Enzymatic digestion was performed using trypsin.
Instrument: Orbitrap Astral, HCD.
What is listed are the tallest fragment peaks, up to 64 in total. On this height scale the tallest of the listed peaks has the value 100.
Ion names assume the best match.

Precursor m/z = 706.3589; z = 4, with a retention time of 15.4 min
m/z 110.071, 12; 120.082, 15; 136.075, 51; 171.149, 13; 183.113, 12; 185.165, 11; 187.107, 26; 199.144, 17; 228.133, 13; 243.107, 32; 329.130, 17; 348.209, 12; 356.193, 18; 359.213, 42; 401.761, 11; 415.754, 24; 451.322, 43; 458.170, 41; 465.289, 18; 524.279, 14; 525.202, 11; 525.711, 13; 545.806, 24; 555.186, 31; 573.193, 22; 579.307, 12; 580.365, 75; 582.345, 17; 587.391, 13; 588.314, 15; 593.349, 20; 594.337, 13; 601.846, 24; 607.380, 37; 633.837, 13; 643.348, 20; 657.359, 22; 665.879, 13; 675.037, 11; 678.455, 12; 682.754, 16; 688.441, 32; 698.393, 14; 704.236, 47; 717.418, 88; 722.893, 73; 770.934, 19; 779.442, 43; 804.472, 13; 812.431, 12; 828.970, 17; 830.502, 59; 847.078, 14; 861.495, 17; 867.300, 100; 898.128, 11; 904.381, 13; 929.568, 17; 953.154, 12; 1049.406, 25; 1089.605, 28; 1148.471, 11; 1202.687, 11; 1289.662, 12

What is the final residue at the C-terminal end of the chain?
Lysine, K.

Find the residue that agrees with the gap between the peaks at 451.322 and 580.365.
That is a gap of 129.043, so it matches glutamate (E) (residue mass 129.043).

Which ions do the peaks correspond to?
| m/z | ion |
|---|---|
| 867.300 | b7 |
| 717.418 | y3 |
| 580.365 | y2 |
| 722.893 | y9++ |
| 830.502 | y4 |
| 136.075 | immonium Y |
| 704.236 | b6 |
| 779.442 | y10++ |
| 451.322 | y1 |
| 359.213 | y3++ |
| 458.170 | PC[+57.0215]AE internal |
| 243.107 | NQ internal |
| 1089.605 | y6 |
| 187.107 | SV internal |
| 1049.406 | b9-H2O |
| 415.754 | y4++ |
| 601.846 | y7++ |
| 657.359 | y8-NH3++ |
| 573.193 | PC[+57.0215]AED internal |
| 770.934 | y10-NH3++ |
| 356.193 | LNQ internal |
| 465.289 | y5++ |
| 199.144 | VV internal |
| 929.568 | y5 |
| 329.130 | PC[+57.0215]A internal |
| 828.970 | y11++ |
| 665.879 | y8++ |
| 171.149 | VV-CO internal |
| 228.133 | LN internal |
| 110.071 | immonium H |
| 1202.687 | y7 |
| 1148.471 | b10-H2O |

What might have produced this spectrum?
1. MPC[+57.0215]AEDYLSVVLNQLC[+57.0215]VLHEK[+304.2071] (99%)